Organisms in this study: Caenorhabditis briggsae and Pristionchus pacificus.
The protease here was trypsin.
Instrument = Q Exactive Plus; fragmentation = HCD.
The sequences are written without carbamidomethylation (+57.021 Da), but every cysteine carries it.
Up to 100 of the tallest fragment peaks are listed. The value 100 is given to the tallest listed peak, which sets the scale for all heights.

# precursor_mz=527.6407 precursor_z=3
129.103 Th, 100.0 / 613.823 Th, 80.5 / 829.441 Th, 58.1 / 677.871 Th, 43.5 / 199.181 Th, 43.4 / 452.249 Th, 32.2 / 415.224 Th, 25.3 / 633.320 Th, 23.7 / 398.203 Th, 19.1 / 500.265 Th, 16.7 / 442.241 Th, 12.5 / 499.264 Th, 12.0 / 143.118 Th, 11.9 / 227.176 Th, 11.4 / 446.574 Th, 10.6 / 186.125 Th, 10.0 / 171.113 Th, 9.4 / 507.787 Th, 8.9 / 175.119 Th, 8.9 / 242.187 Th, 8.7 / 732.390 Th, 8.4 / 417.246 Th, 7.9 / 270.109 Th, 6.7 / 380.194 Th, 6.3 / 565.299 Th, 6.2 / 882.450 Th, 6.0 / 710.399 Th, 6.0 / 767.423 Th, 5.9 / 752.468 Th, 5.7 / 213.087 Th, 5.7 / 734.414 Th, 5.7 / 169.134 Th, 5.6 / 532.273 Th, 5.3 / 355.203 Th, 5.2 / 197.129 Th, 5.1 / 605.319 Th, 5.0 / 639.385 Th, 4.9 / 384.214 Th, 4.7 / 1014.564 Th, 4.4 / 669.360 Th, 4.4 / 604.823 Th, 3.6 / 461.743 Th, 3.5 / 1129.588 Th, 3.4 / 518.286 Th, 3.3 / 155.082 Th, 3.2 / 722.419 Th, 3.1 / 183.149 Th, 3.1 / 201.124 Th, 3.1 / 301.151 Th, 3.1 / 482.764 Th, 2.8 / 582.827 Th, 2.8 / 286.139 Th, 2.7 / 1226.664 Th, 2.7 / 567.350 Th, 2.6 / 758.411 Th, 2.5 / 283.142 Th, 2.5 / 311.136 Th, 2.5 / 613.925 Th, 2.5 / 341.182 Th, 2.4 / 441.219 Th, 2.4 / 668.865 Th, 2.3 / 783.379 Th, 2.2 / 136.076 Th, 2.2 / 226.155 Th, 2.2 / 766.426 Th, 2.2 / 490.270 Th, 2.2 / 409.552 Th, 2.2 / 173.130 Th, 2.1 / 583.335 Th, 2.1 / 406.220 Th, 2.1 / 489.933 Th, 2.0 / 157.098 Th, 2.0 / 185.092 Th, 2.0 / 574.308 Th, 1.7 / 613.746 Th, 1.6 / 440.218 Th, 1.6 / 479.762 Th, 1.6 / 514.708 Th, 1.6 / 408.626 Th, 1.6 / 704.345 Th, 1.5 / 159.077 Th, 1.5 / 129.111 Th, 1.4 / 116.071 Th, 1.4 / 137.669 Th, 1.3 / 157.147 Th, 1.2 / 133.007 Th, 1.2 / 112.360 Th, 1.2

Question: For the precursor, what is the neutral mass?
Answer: Using (m/z − 1.00728) × 3, the mass is 1579.900 Da.

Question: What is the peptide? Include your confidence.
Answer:
#1 IIKPDGKPVTDLER	99%

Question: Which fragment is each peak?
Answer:
b3-H2O²⁺ 169.13
VT-CO internal 173.13
y1 175.12
PD-CO internal 185.09
GK internal 186.13
PV internal 197.13
a2 199.18
VT internal 201.12
PD internal 213.09
KP internal 226.16
b2 227.18
IK internal 242.19
PDG internal 270.11
DGK internal 301.15
KPD internal 341.18
KPDG internal 398.20
y7-H2O²⁺ 406.22
y11³⁺ 409.55
y7²⁺ 415.22
y3 417.25
y12³⁺ 452.25
y9-NH3²⁺ 499.26
y9²⁺ 507.79
y4 532.27
y10²⁺ 565.30
b5 567.35
y11-H2O²⁺ 604.82
y11²⁺ 613.82
y5 633.32
b12²⁺ 639.39
y12-H2O²⁺ 668.87
y12-NH3²⁺ 669.36
y12²⁺ 677.87
y6 732.39
y13²⁺ 734.41
b7 752.47
y7 829.44
y9 1014.56
y10 1129.59